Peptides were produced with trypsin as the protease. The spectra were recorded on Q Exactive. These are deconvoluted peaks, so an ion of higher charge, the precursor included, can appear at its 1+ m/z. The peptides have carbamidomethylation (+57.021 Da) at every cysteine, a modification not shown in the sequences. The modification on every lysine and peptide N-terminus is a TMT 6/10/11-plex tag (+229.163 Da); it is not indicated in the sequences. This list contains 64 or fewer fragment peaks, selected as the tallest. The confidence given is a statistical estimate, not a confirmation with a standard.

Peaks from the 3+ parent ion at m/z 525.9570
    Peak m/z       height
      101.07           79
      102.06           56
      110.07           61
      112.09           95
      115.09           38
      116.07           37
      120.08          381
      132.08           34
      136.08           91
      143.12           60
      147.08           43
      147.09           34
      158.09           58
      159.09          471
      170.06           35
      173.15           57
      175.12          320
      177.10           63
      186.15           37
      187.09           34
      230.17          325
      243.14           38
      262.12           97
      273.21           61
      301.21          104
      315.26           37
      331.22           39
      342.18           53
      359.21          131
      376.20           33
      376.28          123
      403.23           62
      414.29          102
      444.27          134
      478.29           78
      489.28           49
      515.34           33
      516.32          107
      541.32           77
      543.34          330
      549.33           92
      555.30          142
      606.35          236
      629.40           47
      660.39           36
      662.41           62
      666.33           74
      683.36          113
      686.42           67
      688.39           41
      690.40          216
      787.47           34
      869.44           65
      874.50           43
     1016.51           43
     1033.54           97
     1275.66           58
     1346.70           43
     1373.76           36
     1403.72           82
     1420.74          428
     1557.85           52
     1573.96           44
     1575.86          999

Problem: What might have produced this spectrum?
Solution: {"ALEFWQGRPSR": "firm, 99%"}

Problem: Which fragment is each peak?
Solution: 1575.86 is parent, 159.09 is W immonium, 120.08 is F immonium, 543.34 is b3, 230.17 is whole tag, 175.12 is y1, 690.40 is b4, 555.30 is y5-NH3, 359.21 is y3, 683.36 is y6-NH3, 301.21 is b1, 414.29 is b2, 1033.54 is y8, 112.09 is R-NH3 immonium, 101.07 is Q immonium, 869.44 is y7-NH3, 662.41 is a4, 273.21 is a1, 1275.66 is y10, 158.09 is y1-NH3, 102.06 is E immonium, 342.18 is y3-NH3, 1016.51 is y8-NH3, 515.34 is a3